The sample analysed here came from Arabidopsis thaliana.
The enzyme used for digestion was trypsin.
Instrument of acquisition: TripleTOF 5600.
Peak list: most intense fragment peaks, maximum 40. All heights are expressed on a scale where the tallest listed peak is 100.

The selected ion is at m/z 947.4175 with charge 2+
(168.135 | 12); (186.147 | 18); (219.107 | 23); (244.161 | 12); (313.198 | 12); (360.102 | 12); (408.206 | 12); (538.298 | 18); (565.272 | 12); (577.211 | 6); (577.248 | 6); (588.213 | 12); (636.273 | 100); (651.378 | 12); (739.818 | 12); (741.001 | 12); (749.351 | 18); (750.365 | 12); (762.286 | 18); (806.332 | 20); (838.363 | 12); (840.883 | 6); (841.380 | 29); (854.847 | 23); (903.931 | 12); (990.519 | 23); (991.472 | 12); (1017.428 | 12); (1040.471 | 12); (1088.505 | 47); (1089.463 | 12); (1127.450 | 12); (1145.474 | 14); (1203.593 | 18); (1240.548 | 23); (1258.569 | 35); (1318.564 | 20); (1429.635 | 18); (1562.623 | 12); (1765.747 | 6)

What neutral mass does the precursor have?
Result 1892.820 Da; calc: (m/z − 1.00728) × 2.

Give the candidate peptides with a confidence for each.
1. AFLDEDDPNQLPQS[Phospho]PK, high

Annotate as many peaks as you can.
219.107  b2
244.161  y2
313.198  y3-H3PO4
360.102  internal DED
538.298  y5-H3PO4
636.273  y5
651.378  y6-H3PO4
749.351  y6
750.365  y6 isotope
806.332  b7
838.363  y14 2+
990.519  y9-H3PO4
991.472  y8
1017.428  b9
1088.505  y9
1127.450  b10-H2O
1145.474  b10
1240.548  b11-H2O
1258.569  b11
1318.564  y11
1429.635  y12-H2O
1562.623  y13

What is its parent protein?
At2g30530/T6B20.12 (MADA4, O04342), residues 118 to 133.